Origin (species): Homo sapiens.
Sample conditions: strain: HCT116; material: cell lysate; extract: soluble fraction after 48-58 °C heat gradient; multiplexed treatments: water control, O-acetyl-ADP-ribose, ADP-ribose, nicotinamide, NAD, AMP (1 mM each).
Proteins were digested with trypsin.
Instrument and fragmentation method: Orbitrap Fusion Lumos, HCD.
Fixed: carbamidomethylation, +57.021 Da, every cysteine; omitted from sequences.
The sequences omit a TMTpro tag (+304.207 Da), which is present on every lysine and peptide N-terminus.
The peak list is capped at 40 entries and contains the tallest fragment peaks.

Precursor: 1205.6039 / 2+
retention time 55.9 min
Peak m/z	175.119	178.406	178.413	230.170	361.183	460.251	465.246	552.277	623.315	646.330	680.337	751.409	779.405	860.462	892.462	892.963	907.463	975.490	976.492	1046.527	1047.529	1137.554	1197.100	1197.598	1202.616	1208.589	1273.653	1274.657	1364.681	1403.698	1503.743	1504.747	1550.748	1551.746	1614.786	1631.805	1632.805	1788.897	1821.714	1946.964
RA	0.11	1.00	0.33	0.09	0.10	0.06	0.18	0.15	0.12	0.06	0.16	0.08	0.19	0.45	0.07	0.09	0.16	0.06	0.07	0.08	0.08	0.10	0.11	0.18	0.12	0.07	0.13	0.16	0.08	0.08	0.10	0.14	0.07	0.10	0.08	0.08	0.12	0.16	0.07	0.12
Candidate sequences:
#1 CSAGVQTEAGVADLTWVGER | high, 99%
Mods: only the fixed ones; Precursor mass error: +0.6 ppm; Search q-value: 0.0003; Precursor neutral mass: 2409.193 Da; Specificity: one end was not made by the enzyme
Annotated peaks: y1 = 175.12, y3 = 361.18, y4 = 460.25, b1 = 465.25, b2 = 552.28, b3 = 623.32, y5 = 646.33, b4 = 680.34, a5 = 751.41, b5 = 779.41, y7 = 860.46, b6 = 907.46, y8 = 975.49, y8 isotope = 976.49, y9 = 1046.53, y9 isotope = 1047.53, b8 = 1137.55, parent-NH3 2+ = 1197.10, parent-NH3 2+ isotope = 1197.60, y11 = 1202.62, b9 = 1208.59, y12 = 1273.65, y12 isotope = 1274.66, b11 = 1364.68, y14 = 1503.74, y14 isotope = 1504.75, b13 = 1550.75, b13 isotope = 1551.75, y15-NH3 = 1614.79, y15 = 1631.81, y15 isotope = 1632.81